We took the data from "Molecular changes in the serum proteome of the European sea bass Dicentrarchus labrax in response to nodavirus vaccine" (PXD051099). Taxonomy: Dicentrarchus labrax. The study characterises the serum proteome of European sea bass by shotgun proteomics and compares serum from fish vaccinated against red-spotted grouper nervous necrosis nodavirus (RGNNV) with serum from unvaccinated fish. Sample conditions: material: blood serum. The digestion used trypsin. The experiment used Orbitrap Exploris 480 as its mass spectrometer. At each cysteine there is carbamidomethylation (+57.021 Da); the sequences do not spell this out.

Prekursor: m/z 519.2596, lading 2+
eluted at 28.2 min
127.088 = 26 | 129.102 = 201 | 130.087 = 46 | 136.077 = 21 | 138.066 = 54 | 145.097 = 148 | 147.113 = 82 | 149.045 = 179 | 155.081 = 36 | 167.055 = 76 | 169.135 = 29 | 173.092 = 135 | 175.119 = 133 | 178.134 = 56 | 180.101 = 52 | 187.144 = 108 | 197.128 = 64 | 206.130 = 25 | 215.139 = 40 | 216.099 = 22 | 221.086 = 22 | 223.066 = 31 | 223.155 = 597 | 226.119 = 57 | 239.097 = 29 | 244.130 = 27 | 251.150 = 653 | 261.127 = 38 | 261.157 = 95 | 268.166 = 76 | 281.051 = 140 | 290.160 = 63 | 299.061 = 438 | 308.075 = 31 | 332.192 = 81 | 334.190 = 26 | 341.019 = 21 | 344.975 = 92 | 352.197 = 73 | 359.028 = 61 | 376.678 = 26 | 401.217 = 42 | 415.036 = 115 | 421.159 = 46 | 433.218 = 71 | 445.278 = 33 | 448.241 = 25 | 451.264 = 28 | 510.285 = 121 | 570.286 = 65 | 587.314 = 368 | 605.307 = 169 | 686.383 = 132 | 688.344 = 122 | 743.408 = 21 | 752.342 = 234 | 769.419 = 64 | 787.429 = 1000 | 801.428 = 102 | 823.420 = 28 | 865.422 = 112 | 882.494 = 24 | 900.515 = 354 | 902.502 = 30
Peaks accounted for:
147.113 → y1
261.157 → y2
332.192 → y3
445.278 → y4
605.307 → y5
752.342 → y6
376.678 → y6 2+
865.422 → y7
173.092 → b2
433.218 → b4
129.102 → y1-H2O
130.087 → y1-NH3
244.130 → y2-NH3
688.344 → y6-CH4SO
801.428 → y7-CH4SO
155.081 → b2-H2O
268.166 → b3-H2O
145.097 → a2
Suggested sequence: ATLM[+15.9949]CLANK
Match confidence: 99%
Other contenders: none
PTMs: oxidation on M4
Chemical formula: C42H76N12O14S2
Calculated mass: 1036.5045 Da
Mass error: +0.1 ppm
Matched intensity: 24%
Cleavages seen: 7 of 8
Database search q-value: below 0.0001
Precursor neutral mass: 1036.505 Da
Residues the ladder does not order: A1-T2
Apparently also in the isolation window: HLTVPVSER (2+, m/z 519.29): y1 175.119, b2 251.150, b3 352.197, b4 451.264, y5 587.314, y6 686.383, y7 787.429, y8 900.515